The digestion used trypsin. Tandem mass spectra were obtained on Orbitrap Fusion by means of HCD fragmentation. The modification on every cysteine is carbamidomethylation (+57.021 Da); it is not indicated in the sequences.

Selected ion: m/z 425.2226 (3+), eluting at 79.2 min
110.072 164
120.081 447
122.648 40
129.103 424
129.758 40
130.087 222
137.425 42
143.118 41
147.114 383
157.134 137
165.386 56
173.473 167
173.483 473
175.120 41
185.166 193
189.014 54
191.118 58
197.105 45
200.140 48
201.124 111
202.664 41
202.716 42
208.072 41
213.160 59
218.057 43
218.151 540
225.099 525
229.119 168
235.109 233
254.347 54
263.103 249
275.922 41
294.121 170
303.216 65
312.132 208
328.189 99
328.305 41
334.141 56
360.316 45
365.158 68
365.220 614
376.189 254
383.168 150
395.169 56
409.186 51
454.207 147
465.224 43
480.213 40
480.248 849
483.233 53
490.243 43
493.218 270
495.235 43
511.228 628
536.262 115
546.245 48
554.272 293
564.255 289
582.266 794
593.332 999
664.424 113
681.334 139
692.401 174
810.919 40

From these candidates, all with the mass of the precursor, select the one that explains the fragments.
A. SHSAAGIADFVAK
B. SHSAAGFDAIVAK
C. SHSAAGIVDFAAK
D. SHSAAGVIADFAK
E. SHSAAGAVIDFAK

Candidate E.

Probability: 0.99
Peak labels:
- 110.07: imm. H
- 120.08: imm. F
- 129.10: y(1)-H2O
- 130.09: y(1)-NH3
- 147.11: y(1)
- 185.17: int(VI-CO)
- 197.11: a(2)
- 200.14: y(2)-H2O
- 201.12: y(2)-NH3
- 213.16: int(VI)
- 218.15: y(2)
- 225.10: b(2)
- 229.12: int(ID)
- 235.11: int(DF-CO)
- 263.10: int(DF)
- 294.12: b(3)-H2O
- 312.13: b(3)
- 328.19: int(VID)
- 334.14: int(DFA)
- 365.16: b(4)-H2O
- 365.22: y(3)
- 376.19: int(IDF)
- 383.17: b(4)
- 454.21: b(5)
- 480.25: y(4)
- 483.23: a(6)
- 493.22: b(6)-H2O
- 511.23: b(6)
- 554.27: a(7)
- 564.26: b(7)-H2O
- 582.27: b(7)
- 593.33: y(5)
- 681.33: b(8)
- 692.40: y(6)